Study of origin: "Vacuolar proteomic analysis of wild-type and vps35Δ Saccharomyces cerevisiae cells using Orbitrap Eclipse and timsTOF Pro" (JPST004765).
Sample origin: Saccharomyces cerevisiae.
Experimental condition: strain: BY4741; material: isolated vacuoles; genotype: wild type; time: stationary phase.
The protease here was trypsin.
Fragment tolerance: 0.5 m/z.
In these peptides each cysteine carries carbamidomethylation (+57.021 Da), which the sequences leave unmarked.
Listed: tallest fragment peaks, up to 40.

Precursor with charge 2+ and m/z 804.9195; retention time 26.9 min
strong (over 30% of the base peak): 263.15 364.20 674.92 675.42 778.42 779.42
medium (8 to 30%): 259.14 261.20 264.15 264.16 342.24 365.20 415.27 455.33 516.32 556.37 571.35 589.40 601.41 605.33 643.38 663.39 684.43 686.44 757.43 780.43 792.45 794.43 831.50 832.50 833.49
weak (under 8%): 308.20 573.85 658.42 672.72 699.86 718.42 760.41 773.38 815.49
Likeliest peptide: LIDLTQFPAFVTPM(ox) (very strong)
PTMs: oxidation on M14; Chemical formula: C76H117N15O21S; Calculated monoisotopic mass: 1607.8269 Da; Matched intensity: 48%; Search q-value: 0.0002; Protein's organism: Saccharomyces cerevisiae; Neutral mass: 1607.824 Da; Peptide ends: one end was not made by the enzyme
Fragment matches:
263.15 y2
342.24 b3
364.20 y3
365.20 y3 13C
455.33 b4
556.37 b5
663.39 y6-H2O
684.43 b6
760.41 y7-H2O
778.42 y7
779.42 y7 13C
831.50 b7